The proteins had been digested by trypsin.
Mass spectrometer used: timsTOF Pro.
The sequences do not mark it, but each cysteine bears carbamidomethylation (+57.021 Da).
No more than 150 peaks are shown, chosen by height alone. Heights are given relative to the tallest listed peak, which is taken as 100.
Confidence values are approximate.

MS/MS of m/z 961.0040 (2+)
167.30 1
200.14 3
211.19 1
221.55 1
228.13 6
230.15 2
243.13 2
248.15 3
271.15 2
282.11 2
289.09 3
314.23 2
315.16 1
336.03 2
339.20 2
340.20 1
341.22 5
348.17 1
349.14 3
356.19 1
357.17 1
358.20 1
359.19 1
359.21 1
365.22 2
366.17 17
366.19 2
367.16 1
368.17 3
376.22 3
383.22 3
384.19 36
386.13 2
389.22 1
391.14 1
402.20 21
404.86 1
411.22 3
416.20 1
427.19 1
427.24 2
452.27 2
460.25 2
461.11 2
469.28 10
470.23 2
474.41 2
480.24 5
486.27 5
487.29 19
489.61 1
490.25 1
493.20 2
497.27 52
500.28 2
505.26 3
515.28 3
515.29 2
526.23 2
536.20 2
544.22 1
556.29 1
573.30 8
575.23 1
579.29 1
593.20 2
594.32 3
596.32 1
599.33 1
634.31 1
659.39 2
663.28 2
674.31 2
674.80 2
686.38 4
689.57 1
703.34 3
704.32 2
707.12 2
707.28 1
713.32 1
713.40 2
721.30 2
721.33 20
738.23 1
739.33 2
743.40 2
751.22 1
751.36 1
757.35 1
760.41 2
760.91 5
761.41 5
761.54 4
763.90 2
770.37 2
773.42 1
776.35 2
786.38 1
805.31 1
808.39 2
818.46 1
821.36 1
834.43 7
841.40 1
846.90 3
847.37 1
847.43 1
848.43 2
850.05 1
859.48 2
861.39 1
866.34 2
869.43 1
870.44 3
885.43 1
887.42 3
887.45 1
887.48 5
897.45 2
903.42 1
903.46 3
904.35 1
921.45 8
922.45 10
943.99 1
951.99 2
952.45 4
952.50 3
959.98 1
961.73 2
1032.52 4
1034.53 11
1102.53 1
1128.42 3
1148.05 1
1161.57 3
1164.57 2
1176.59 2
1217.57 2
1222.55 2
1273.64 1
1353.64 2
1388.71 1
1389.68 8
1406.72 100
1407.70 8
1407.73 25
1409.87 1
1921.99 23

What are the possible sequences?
{"NISSIPQFLSLSEEQTK": "99%"}

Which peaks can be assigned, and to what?
y3: 376.22
y4: 505.26
y5: 634.31
y6: 721.33
y7: 834.43
y8: 921.45
y9: 1034.53
y12: 1406.72
y13++: 760.41
y15++: 847.43
b2: 228.13
b3: 315.16
b4: 402.20
b5: 515.28
b8: 887.48
y2-H2O: 230.15
y3-NH3: 359.19
y6-H2O: 703.34
y6-NH3: 704.32
y8-H2O: 903.46
y10-NH3: 1164.57
y12-H2O: 1388.71
y12-NH3: 1389.68
b4-H2O: 384.19
b5-H2O: 497.27
b6-H2O: 594.32
b8-NH3: 870.44
a2: 200.14
a5: 487.29
precursor-H2O++: 951.99
precursor-NH3++: 952.50
int(QFL): 389.22
int(IPQF): 486.27
int(PQFLS): 573.30
int(PQFLSL): 686.38
y12 isotope: 1407.73